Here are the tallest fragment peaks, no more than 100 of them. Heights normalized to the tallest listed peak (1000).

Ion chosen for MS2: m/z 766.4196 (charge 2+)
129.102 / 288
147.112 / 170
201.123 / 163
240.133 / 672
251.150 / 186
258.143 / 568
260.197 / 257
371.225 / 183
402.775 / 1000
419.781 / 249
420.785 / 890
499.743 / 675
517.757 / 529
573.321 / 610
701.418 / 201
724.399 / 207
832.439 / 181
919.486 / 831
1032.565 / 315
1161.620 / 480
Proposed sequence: ASVLELSMKPSELK (confidence 90%)
Modifications: none | Molecular formula: C67H118N16O22S | Precursor mass error: -5.3 ppm | Protein match: rRNA biogenesis protein RRP5 (RRP5, Q05022) | Residues: 975-988 | Species: Saccharomyces cerevisiae | Measured neutral mass: 1530.825 Da | Residues whose order the peaks leave open: A1-V3, P10-E12
Ion assignments: 147.112: y1, 260.197: y2, 573.321: y5, 701.418: y6, 832.439: y7, 919.486: y8, 1032.565: y9, 1161.620: y10, 258.143: b3, 371.225: b4, 129.102: y1-H2O, 240.133: b3-H2O, 201.123: int. LS

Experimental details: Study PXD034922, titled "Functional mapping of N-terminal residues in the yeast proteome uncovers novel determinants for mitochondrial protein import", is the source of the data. The origin of the sample is Saccharomyces cerevisiae. Protein digestion was performed with trypsin. For these measurements the instrument was Q Exactive and fragmentation was done by HCD.